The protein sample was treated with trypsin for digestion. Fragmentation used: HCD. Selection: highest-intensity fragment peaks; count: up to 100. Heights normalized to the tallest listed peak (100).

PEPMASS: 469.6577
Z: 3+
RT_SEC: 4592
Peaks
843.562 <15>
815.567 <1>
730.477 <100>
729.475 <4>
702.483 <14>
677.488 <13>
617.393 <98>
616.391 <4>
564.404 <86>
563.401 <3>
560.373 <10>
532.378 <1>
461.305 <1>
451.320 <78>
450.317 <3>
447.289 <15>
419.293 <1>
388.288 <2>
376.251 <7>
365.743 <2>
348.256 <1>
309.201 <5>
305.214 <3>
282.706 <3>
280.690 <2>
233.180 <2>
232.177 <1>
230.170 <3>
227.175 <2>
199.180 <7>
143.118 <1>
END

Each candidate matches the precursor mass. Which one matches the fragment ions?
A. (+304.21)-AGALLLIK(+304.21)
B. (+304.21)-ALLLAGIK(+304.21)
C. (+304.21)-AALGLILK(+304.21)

Option C. How many b and y ions match? 8 for A, 5 for B and 10 for C.

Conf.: almost certain
Interpreted peaks:
m/z 451.32: y1
m/z 564.40: y2
m/z 282.71: y2^2+
m/z 677.49: y3
m/z 376.25: b1
m/z 447.29: b2
m/z 560.37: b3
m/z 617.39: b4
m/z 730.48: b5
m/z 843.56: b6
m/z 348.26: a1
m/z 419.29: a2
m/z 532.38: a3
m/z 702.48: a5
m/z 815.57: a6
m/z 199.18: LI-CO internal
m/z 227.18: LI internal
m/z 305.21: whole tag